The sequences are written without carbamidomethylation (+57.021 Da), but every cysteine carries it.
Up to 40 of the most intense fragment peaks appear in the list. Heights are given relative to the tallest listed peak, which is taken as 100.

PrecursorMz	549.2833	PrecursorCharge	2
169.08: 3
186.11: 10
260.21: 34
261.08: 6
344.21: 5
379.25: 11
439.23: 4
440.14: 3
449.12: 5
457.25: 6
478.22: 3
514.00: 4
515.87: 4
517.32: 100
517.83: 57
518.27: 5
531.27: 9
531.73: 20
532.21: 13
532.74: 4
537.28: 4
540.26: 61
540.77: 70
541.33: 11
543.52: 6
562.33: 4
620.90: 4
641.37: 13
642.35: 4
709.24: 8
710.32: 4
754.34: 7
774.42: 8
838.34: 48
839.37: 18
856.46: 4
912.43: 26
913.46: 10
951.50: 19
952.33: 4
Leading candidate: GQGTLYVTMK
Match probability: 0.99
Other contenders: nothing close
Modifications: none
Bonds covered: 6 of 9
From protein: Signal recognition particle 14 kDa protein (AB1Y20_023549, A0AB34JHE1)
Protein positions: 22-31
Residues the ladder does not order: G1-Q2, G3-T4, T8-M9
Peak annotations:
169.08 b(2)-NH3
186.11 b(2)
260.21 y(2)-H2O
344.21 b(4)
379.25 y(3)
439.23 b(5)-H2O
457.25 b(5)
478.22 y(4)
540.77 precursor-H2O++
641.37 y(5)
642.35 y(5) iso1
754.34 y(6)
912.43 y(8)
913.46 y(8) iso1
951.50 b(9)
952.33 b(9) iso1

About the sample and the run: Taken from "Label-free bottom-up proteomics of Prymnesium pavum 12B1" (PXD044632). Sample source (organism): Prymnesium parvum. The sample: strain: 12B1; material: lyophilized cell pellet; extract: tryptic peptides (urea/SDS lysate). The digest was prepared with trypsin. Instrument used: Orbitrap Fusion. Fragmentation used: CID. Low-resolution MS/MS; allow 0.5 m/z on fragment masses.